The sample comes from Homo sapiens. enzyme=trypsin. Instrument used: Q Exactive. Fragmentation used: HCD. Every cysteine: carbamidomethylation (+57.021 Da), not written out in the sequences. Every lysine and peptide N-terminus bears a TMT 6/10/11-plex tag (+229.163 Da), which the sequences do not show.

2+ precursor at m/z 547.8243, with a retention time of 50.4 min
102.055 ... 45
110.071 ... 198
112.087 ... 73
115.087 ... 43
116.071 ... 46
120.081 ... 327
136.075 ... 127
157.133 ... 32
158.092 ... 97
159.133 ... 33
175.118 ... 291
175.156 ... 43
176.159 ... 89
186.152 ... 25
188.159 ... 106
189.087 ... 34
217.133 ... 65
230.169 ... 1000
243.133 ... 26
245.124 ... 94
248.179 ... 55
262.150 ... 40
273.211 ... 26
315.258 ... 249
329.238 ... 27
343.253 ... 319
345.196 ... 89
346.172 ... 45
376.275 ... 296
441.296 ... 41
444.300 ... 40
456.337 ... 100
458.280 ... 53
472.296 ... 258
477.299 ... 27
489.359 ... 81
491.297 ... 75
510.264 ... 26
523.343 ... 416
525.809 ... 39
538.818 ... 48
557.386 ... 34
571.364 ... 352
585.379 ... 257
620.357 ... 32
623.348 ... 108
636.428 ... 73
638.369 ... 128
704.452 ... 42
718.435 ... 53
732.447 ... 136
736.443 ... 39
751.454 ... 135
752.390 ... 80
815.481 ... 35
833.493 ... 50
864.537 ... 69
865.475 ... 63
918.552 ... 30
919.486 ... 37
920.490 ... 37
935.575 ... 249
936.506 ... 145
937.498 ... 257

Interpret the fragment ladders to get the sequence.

The neutral mass is 1093.634 Da for the 2+ precursor at m/z 547.8243.

y series, read from the C-terminus, beginning at water plus a proton (19.018):
y1 175.118: +156.100 = R
y2 262.150: +87.032 = S
y4 510.264: +248.114 = a gap consistent with F + T
y5 623.348: +113.084 = L/I
y6 752.390: +129.042 = E
Spacing between the final y ion and MH+: 342.25 = L/I with the terminal +229.16

From the N-terminus, the b series, with one proton (1.007) as its origin:
b1 343.253: +342.246 = L/I with the terminal +229.16
b2 472.296: +129.043 = E
b3 585.379: +113.083 = L/I
b4 732.447: +147.068 = F
b5 833.493: +101.046 = T
Step from the last b ion to MH+ less water: 243.14 = a gap consistent with R + S

The peptide that matches is LELFTSR, with a calculated mass of 1093.633 Da. The mass differences alone cannot distinguish L from I.

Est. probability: 0.99
Identified fragments: 102.055 [imm(E)], 112.087 [imm(R-17)], 120.081 [imm(F)], 158.092 [y1-17], 175.118 [y1], 230.169 [whole tag], 245.124 [y2-17], 262.150 [y2], 315.258 [a1], 343.253 [b1], 346.172 [y3-17], 444.300 [a2], 472.296 [b2], 510.264 [y4], 538.818 [parent-18^2], 557.386 [a3], 585.379 [b3], 623.348 [y5], 704.452 [a4], 732.447 [b4], 752.390 [y6], 815.481 [b5-18], 833.493 [b5]